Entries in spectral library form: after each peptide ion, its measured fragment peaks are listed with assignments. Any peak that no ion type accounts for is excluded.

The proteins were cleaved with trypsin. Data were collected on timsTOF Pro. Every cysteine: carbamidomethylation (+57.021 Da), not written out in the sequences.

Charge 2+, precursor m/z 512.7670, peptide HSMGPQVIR
225.097 2 b2
356.136 3 b3
387.268 5 y3
413.158 2 b4
417.201 2 b8-NH3 2+
498.302 2 y4-NH3
612.381 14 y5
638.262 2 b6
652.375 3 y6-NH3
669.396 30 y6
737.338 4 b7
783.413 3 y7-NH3
800.439 60 y7
869.470 8 y8-H2O
887.471 100 y8
1024.530 66 precursor
ID confidence: 0.99

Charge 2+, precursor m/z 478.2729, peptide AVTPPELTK
272.159 2 b3
324.153 1 internal-PPE
361.243 5 y3
393.220 2 y7 2+
425.199 2 internal-TPPE
437.237 2 internal-PPEL
441.231 1 internal-PELT
490.280 1 y4
538.285 9 internal-PPELT
569.321 4 y5-H2O
577.297 3 b6-H2O
587.335 47 y5
666.374 5 y6-H2O
684.388 100 y6
690.382 1 b7-H2O
767.425 7 y7-H2O
785.435 53 y7
866.483 4 y8-H2O
ID confidence: 0.99

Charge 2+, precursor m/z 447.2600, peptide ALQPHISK
291.175 5 y5 2+
313.185 4 b3
476.258 3 internal-LQPH
484.285 18 y4
529.281 3 b5-H2O
547.299 6 b5
563.332 13 y5-H2O
581.336 100 y5
691.387 14 y6-H2O
692.368 41 y6-NH3
729.406 4 b7-H2O
822.477 3 y7
ID confidence: 0.95

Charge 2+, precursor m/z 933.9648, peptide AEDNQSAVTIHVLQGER
602.323 2 y5
701.389 2 y6
716.278 2 b7
838.448 5 y7
951.536 1 y8
1052.576 4 y9
1151.644 1 y10
1551.818 2 y14
1666.838 2 y15
1866.919 100 precursor
ID confidence: 0.99

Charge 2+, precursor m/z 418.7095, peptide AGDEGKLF
279.170 10 y2
299.207 23 internal-GKL
373.135 9 b4
407.265 15 y3
428.247 34 internal-EGKL
464.286 74 y4
558.251 14 b6
575.316 32 y5-H2O
593.324 49 y5
653.319 17 b7-H2O
671.333 22 b7
690.342 17 y6-H2O
708.354 52 y6
747.361 17 y7-H2O
765.373 100 y7
ID confidence: 0.99